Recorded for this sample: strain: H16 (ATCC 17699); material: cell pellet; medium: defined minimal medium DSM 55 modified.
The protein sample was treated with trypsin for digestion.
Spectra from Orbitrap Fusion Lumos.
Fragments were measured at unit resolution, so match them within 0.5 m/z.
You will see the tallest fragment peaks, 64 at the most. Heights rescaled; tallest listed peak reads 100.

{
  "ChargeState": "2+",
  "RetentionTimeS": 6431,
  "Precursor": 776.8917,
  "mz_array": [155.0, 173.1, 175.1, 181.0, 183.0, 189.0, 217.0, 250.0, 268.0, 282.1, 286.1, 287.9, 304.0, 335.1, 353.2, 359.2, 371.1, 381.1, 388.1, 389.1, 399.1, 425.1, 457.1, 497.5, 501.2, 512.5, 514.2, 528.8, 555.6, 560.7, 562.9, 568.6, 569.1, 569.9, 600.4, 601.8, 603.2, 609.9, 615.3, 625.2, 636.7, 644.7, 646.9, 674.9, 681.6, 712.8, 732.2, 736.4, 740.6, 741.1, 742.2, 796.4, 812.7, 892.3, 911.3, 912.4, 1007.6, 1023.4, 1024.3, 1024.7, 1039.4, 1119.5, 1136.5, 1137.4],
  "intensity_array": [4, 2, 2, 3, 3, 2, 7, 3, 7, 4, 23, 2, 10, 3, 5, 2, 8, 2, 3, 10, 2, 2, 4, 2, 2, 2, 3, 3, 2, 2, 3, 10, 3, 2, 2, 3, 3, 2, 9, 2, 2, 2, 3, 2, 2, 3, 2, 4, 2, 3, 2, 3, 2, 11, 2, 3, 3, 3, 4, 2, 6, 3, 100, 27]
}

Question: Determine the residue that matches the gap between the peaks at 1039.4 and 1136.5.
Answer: Gap 97.1: proline (P), residue mass 97.1.

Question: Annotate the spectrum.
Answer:
y1 +R 175.1
y4 +GGV 388.1
y5 +L 501.2
y6 +N 615.3
y8 +NY 892.3
y9 +F 1039.4
y10 +P 1136.5
y10 2+ 568.6
y11 2+ +I 625.2
b2 +ES 217.0
b3 +S 304.0
b5 +IP 514.2
y4-NH3 371.1
y10-NH3 1119.5
b3-H2O 286.1
b4-H2O 399.1
a2 189.0
a4 389.1
y10 M+1 1137.4

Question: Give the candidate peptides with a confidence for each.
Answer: ESSIPFNYNLGGVR
Confidence in the match: confident, 99%